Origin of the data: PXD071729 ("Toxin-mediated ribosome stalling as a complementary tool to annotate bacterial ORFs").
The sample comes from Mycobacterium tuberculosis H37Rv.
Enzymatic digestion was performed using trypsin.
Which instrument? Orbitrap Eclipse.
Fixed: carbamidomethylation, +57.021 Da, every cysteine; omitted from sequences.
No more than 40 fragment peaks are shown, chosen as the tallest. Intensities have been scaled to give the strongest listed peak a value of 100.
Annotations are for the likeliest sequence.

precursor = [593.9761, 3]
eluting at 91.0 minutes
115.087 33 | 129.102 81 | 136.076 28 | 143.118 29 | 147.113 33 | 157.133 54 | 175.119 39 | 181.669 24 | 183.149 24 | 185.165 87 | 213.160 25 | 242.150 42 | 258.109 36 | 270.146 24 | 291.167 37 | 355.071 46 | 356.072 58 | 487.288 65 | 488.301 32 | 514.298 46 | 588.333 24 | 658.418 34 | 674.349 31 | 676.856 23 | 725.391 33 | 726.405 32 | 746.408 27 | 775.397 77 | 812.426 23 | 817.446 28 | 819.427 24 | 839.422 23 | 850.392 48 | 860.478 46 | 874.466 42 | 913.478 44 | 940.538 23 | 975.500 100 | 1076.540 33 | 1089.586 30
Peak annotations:
y1 +K: 147.113
y3 +SG: 291.167
y5 +PV: 487.288
y6 +T: 588.333
y8 +SA: 746.408
y9 +A: 817.446
y14²⁺: 676.856
y17²⁺ +DAV: 819.427
b3 +AAD: 258.109
b9: 850.392
y1-H2O: 129.102
a2: 115.087
internal ATP: 270.146
ID: AADAVSEALLASATPVSGK, carrying a sodium ion in place of a proton (+21.982 Da) at an undetermined site (good)
Protein: Chaperonin GroEL 1 (groEL1, P9WPE9)
Taxon: Mycobacterium tuberculosis